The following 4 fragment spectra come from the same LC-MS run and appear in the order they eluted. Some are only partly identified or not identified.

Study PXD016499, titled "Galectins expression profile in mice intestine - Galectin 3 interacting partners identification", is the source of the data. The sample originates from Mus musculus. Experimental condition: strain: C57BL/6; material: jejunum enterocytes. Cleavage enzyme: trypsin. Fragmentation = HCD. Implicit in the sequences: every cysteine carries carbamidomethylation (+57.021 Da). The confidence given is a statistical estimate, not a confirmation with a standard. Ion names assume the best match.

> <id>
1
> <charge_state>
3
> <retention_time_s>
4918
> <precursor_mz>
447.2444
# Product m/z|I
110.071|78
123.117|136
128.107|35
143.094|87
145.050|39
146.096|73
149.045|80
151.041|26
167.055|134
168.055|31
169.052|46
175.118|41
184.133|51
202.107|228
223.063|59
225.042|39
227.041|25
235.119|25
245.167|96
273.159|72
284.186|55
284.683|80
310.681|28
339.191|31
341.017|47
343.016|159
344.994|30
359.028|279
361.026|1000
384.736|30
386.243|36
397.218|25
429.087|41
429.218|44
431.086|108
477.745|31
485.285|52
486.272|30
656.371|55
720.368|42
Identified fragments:
175.12 → y1 +R
720.37 → y6
429.22 → y7++ +H
477.75 → y8++ +P
273.16 → b2 +(+26)-VF
386.24 → b3 +I
310.68 → b5++ +PH
339.19 → b6++ +G
656.37 → y6-CH4SO
397.22 → y7-CH4SO++
245.17 → a2
110.07 → immonium H
Best candidate: (+26)-VFIPHGLIM(ox)DR
Posterior probability: 0.40

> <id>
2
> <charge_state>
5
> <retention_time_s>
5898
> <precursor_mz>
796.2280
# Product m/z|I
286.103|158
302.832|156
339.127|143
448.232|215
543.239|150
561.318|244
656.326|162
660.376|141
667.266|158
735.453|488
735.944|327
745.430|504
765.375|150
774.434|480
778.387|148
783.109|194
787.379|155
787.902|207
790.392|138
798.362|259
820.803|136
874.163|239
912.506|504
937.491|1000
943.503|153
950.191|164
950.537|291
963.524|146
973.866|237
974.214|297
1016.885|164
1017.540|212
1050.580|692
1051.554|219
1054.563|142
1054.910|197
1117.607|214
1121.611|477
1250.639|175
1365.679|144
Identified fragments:
735.45 → y12++
745.43 → y19+++
783.11 → y20+++ +L
820.80 → y21+++ +I
874.16 → y22+++ +C
912.51 → y23+++ +D
950.19 → y24+++ +L
973.87 → y25+++ +A
1016.89 → y26+++ +E
286.10 → b3 +(+26)-DGS
339.13 → b4-H2O
798.36 → b9-H2O
Best candidate: (+26)-DGSASGTTLLEALDCILPPTRPTDKPLRLPLQDVYK
Posterior probability: 0.35

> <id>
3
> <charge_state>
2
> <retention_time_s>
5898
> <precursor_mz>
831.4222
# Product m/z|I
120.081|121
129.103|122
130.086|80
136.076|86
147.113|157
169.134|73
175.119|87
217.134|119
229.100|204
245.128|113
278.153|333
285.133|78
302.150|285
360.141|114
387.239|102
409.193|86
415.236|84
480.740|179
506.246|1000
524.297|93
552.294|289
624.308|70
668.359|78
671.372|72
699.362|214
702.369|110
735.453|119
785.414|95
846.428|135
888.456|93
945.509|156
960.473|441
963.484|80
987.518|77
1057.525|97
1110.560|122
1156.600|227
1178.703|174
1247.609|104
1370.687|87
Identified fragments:
147.11 → y1 +K
278.15 → y2 +M
409.19 → y3 +M
506.25 → y4 +P
702.37 → y6 +PV
963.48 → y8 +FN
1247.61 → y10 +HF
624.31 → y10++
245.13 → b2 +(+26)-FA
302.15 → b3 +G
415.24 → b4 +L
552.29 → b5 +H
699.36 → b6 +F
846.43 → b7 +F
960.47 → b8 +N
480.74 → b8++
1057.53 → b9 +P
1156.60 → b10 +V
129.10 → y1-H2O
130.09 → y1-NH3
217.13 → a2
387.24 → a4
524.30 → a5
671.37 → a6
229.10 → internal PM
285.13 → internal HF
360.14 → internal PMM
120.08 → immonium F
Best candidate: (+26)-FAGLHFFNPVPMMK
Posterior probability: 0.85

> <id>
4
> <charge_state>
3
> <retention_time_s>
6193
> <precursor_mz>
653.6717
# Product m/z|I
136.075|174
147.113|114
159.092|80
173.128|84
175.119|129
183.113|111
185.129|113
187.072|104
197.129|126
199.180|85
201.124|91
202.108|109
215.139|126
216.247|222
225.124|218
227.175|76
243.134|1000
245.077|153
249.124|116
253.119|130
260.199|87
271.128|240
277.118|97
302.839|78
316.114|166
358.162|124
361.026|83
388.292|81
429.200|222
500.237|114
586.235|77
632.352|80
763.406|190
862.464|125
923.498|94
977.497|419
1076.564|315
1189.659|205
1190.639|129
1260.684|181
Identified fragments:
147.11 → y1 +K
260.20 → y2 +L
388.29 → y3 +K
632.35 → y5 +ED
763.41 → y6 +M
862.46 → y7 +V
977.50 → y8 +D
1076.56 → y9 +V
1189.66 → y10 +L
1260.68 → y11 +A
271.13 → b2 +(ac)-DL
586.24 → b5 +ADE
253.12 → b2-H2O
243.13 → a2
185.13 → internal LA
187.07 → internal AD
245.08 → internal DE
316.11 → internal ADE
358.16 → internal DEL
429.20 → internal LADE
Best candidate: (ac)-DLADELALVDVMEDKLK
Posterior probability: 0.85